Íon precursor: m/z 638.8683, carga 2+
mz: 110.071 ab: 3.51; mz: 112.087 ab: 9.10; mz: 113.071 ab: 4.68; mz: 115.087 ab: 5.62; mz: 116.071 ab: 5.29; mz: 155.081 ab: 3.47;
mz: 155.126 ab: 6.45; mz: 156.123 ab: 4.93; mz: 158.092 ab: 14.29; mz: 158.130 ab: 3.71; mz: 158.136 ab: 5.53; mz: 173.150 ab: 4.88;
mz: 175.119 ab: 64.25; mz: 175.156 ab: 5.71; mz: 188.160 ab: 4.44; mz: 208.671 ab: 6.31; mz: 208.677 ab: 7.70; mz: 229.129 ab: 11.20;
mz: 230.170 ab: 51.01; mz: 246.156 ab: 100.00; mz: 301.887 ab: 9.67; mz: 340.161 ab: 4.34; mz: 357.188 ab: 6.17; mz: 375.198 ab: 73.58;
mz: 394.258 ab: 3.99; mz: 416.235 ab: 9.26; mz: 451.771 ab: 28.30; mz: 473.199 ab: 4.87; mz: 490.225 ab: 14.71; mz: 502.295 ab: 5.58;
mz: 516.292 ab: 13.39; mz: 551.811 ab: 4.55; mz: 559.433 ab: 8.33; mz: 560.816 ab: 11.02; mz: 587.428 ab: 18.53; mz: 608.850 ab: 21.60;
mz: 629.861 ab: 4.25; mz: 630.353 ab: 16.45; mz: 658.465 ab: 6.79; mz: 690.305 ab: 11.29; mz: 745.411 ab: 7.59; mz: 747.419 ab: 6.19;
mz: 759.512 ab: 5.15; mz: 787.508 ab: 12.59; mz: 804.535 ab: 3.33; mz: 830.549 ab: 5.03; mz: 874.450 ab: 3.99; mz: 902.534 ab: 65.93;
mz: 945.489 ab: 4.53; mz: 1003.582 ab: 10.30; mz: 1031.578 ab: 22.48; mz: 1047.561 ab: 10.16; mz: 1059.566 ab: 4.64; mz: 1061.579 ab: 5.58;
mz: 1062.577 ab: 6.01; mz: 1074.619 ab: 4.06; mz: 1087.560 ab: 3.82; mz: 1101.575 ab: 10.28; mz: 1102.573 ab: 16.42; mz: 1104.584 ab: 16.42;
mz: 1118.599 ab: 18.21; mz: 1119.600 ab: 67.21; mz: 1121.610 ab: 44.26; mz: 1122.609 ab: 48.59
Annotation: 175.119 y_1, 246.156 y_2, 375.198 y_3, 490.225 y_4, 690.305 y_6, 587.428 b_1, 658.465 b_2, 787.508 b_3, 902.534 b_4, 451.771 b_4(2+), 1031.578 b_5, 516.292 b_5(2+), 551.811 b_6(2+), 158.092 y_1-NH3, 229.129 y_2-NH3, 357.188 y_3-H2O, 473.199 y_4-NH3, 559.433 a_1, 759.512 a_3, 1003.582 a_5, 629.861 parent-H2O(2+), 630.353 parent-NH3(2+), 112.087 R-NH3 immonium, 230.170 intact tag
Top hit: (tmt)-K(tmt)AEDEAR
Match confidence: 99%
Error: +2.5 ppm; Intensity explained: 58%; Backbone bonds with an ion: 6 of 6; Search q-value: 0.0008; Species: Mus musculus; Observed mass: 1275.722 Da

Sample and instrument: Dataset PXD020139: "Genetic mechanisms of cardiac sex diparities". Taxonomy: Mus musculus. The study examines sex differences in mouse heart proteomes across the genetically diverse Collaborative Cross founder strains, in four core genotypes mice separating hormonal from chromosomal effects, and in embryonic day 9.5 hearts. Adult hearts were quantified with TMT 10-plex sets mixing sexes and strains or genotypes; embryonic hearts were analysed label-free. Sample conditions: material: heart; mixed conditions: sexes and strains or genotypes in one TMT set; fraction: 3. Peptides were generated by digestion with trypsin. Acquired on Q Exactive HF with HCD.